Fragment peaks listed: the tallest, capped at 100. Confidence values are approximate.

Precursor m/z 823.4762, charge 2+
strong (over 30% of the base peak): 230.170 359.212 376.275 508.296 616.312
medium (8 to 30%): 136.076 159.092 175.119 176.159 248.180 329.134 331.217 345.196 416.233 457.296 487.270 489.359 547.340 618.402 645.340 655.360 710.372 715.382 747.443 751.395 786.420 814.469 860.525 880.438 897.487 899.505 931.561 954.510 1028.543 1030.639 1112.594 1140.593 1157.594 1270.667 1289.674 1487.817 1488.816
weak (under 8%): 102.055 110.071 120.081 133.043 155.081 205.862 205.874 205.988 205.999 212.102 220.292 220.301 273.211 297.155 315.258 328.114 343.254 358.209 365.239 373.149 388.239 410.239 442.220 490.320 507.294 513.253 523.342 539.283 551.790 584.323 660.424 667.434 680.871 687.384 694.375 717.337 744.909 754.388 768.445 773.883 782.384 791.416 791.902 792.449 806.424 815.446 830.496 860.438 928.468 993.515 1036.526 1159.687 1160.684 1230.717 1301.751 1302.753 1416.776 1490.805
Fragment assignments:
376.275 y1
489.359 y2
618.402 y3
747.443 y4
860.525 y5
931.561 y6
1030.639 y7
1159.687 y8
1230.717 y9
1301.751 y10
345.196 b1
416.233 b2
487.270 b3
616.312 b4
715.382 b5
786.420 b6
899.505 b7
1028.543 b8
1157.594 b9
1270.667 b10
388.239 a2
687.384 a5
814.469 parent-H2O^2
102.055 imm E
230.170 intact tag
1160.684 y8 isotope
1302.753 y10 isotope
Best hit: (tmt)-DAAEVALEEIK(tmt) (prob. 0.99)
Mass error: +2.3 ppm
Intensity explained: 44%
Cleavages seen: 10 of 10
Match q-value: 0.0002
Source protein: Iron-containing alcohol dehydrogenase (DQK91_21595, A0A6P1Z9T4)
Precursor neutral mass: 1644.938 Da
Stretches of unproven order: none

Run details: The biological source of the sample is Oceanidesulfovibrio marinus. The sample: run type: fraction series; strain: CS1; material: cells. Protein cleavage by trypsin. Instrument = Q Exactive Plus; fragmentation = HCD.